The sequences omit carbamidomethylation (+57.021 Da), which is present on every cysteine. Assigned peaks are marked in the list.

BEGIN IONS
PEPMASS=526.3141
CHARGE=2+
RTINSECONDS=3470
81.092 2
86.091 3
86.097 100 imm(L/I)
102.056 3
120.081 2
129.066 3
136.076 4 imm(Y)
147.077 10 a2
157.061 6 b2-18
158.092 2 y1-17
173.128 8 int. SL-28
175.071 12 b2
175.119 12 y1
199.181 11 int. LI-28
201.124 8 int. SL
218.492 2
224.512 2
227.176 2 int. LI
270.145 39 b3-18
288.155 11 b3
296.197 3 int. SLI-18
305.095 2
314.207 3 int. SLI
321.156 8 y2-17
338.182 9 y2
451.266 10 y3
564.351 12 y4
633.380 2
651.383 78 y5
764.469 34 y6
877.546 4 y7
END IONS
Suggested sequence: SSLISLLYR 99%
PTMs: none
Chemical formula: C48H82N12O14
Monoisotopic mass: 1050.6073 Da
Precursor mass error: +6.0 ppm
Matched intensity: 95%
Bonds covered: 7 of 8
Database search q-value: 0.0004
From protein: U-box domain-containing protein (SMACR_04077, A0A8S8ZK50)
Species: Sordaria macrospora
Precursor neutral mass: 1050.614 Da
Residues the ladder does not order: none

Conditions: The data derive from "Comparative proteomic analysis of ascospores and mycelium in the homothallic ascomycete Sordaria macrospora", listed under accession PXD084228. organism=Sordaria macrospora. Sample conditions: genotype: wild type; medium: SWG medium. The digestion used trypsin. MS/MS on Q Exactive HF, fragmentation by HCD.